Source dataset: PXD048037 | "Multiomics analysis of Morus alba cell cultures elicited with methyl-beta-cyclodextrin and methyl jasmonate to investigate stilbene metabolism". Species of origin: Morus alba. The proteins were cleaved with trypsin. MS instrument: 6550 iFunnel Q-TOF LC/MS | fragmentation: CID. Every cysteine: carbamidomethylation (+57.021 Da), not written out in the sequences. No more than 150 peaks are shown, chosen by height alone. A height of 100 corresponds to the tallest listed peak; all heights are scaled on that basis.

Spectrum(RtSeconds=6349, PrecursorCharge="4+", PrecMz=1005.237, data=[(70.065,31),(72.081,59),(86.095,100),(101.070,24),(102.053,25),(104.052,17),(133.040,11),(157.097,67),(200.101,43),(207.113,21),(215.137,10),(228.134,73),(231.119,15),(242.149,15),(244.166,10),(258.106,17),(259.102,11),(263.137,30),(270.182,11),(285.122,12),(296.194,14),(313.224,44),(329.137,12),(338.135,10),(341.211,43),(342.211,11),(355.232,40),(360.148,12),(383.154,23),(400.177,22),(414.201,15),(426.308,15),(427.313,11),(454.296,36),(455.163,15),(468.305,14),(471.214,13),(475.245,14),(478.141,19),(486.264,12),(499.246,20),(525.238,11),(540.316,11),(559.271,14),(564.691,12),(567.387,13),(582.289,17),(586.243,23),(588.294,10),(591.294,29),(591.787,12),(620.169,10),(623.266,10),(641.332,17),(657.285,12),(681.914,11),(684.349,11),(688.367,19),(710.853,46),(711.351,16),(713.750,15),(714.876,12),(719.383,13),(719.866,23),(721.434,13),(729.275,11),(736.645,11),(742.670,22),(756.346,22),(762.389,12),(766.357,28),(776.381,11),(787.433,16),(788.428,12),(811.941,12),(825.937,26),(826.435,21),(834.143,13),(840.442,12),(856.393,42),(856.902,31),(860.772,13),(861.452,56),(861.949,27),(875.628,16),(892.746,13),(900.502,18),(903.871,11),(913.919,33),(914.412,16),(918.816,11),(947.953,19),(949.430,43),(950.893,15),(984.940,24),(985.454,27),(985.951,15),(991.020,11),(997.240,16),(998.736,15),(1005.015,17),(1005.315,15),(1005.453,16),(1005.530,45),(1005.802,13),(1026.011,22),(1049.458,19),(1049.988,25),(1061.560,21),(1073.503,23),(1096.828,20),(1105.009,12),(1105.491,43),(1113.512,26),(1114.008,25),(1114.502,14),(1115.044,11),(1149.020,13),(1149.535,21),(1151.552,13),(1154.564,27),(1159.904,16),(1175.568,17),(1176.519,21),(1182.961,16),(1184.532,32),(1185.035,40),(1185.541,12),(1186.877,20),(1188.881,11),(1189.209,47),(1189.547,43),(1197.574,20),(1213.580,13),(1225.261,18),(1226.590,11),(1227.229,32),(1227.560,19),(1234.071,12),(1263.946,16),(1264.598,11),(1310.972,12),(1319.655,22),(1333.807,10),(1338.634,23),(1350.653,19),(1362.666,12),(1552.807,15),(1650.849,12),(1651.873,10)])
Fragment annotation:
70.065  Imm-P
72.081  Imm-V
86.095  Imm-L/I
101.070  Imm-Q
102.053  Imm-E
104.052  Imm-M
157.097  b2
200.101  AQ internal
228.134  b3
242.149  GAL internal
258.106  QE internal
270.182  GLV internal
313.224  a4
341.211  b4
355.232  GALL internal
426.308  a5
454.296  b5
478.141  CDMA internal
486.264  y4
567.387  b6
582.289  b11-H2O^2
588.294  y10^2
591.294  b11^2
688.367  y6
710.853  b14-H2O^2
711.351  b14-H2O^2 13C
719.866  b14^2
742.670  y19^3
766.357  y20^3
787.433  y7
825.937  b16^2
826.435  b16^2 13C
856.393  y14^2
856.902  y14^2 13C
861.452  b17^2
861.949  b17^2 13C
900.502  y8
913.919  y15^2
949.430  y16^2
984.940  y17^2
1049.458  y18^2
1105.009  y19-NH3^2
1113.512  y19^2
1114.008  y19^2 13C
1114.502  y19^2 13C2
1149.020  y20^2
1175.568  y10
1184.532  y21^2
1185.035  y21^2 13C
1185.541  y21^2 13C2
1188.881  y32^3
1226.590  y33^3
1234.071  y22^2
1338.634  y11
1362.666  y25^2
1650.849  b16
Potential peptides:
1. VGALLLCDMAHISGLVAAQEAADPFEYCDIVTTTTHK (confidence 99%)
PTMs: only the fixed ones
Chemical formula: C175H277N45O57S3
Calculated monoisotopic mass: 4016.9322 Da
Bond coverage: 23 of 36
Source protein: Serine hydroxymethyltransferase (L484_026837, W9RUJ2)
Neutral mass: 4016.919 Da
Residues whose order the peaks leave open: V1-G2, C7-H11, S13-G14, P24-E26, C28-D29, T34-K37